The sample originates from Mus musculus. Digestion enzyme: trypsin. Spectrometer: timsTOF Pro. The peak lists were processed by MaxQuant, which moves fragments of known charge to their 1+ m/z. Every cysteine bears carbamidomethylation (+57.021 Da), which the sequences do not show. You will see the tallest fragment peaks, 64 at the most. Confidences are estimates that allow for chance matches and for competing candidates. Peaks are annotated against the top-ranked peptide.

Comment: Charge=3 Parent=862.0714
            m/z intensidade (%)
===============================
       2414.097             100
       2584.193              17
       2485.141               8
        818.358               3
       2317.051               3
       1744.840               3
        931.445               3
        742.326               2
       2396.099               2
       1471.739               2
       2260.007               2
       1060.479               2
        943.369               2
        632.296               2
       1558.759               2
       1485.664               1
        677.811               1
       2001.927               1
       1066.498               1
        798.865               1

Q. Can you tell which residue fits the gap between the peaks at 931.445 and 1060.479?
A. Spacing 129.034 -> glutamate (E), residue mass 129.043.

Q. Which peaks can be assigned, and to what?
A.
632.296 → y_5
818.358 → y_7 +GE
931.445 → y_8 +L
1060.479 → y_9 +E
1471.739 → y_13
1558.759 → y_14 +S
1744.840 → y_16 +GE
2001.927 → y_18 +EQ
2260.007 → y_20 +EE
2317.051 → y_21 +G
2414.097 → y_22 +P
2485.141 → y_23 +A
2396.099 → y_22-18
2584.193 → precursor

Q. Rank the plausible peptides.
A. VAPGEEEQGESPSKVELGEAEEQR
Conf.: firm, 99%

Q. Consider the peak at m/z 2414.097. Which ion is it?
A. The signal at m/z 2414.097 corresponds to y_22, namely the last 22 residues (PGEEEQGESPSKVELGEAEEQR), charge 1+.

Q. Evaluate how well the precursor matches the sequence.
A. From the calculated m/z, 862.0718, an error of -0.5 ppm follows.